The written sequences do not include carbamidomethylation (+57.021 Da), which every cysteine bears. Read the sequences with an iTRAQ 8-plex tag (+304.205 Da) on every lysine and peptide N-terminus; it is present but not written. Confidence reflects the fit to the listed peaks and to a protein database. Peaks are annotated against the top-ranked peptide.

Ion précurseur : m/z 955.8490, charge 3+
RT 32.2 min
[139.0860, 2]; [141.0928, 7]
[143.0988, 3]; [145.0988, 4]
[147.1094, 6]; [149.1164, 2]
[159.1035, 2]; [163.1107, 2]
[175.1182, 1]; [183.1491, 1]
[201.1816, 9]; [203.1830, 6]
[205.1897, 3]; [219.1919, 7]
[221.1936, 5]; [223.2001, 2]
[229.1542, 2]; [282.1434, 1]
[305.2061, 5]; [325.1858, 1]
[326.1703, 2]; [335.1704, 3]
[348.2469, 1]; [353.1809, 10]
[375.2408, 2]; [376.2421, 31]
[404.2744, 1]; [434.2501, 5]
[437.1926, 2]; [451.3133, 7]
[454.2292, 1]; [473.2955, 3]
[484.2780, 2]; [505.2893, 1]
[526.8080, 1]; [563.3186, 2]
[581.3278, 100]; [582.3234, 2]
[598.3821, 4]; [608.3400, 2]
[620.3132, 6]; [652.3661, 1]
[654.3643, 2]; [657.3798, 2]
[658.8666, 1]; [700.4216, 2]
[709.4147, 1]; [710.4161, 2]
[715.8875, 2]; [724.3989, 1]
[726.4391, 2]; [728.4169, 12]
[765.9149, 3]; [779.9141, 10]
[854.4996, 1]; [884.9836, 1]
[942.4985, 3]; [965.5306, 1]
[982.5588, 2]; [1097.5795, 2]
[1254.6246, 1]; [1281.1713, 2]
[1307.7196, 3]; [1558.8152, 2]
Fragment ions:
y1 +K	451.3133
y2 +F	598.3821
y3 +Q	726.4391
y4 +Q	854.4996
y5 +Q	982.5588
y6 +D	1097.5795
y8 +PL	1307.7196
y8^2	654.3643
b1 +E	434.2501
b2 +A	505.2893
b3 +D	620.3132
b4^2 +K	526.8080
b5^2 +Y	608.3400
b6^2 +T	658.8666
b8^2 +GG	715.8875
b9 +Q	1558.8152
b9^2	779.9141
b11^2 +PL	884.9836
b12^2 +D	942.4985
y3-NH3	709.4147
y5-NH3	965.5306
Suggested sequence: EADKYTGGQPLDQQQFK
Confidence: 0.99
Formula: C106[13C]21H201N32[15N]3O39
Calculated mass: 2864.5436 Da
Share of listed intensity explained: 19%
Bond coverage: 14 of 16
Source protein: Angiotensin-converting enzyme (C7M84_002895, A0A3R7PPB7)
Protein positions: 171-187
Species: Penaeus vannamei
Measured neutral mass: 2864.525 Da
Order taken from the database: P10-L11

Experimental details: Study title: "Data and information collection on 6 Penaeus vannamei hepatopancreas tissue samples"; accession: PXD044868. The sample was sourced from Penaeus vannamei. Sample conditions: material: hepatopancreas; treatment: white spot syndrome virus infection; time: 12 h post infection. Digestion of the proteins employed trypsin. Analysis was carried out on Q Exactive HF.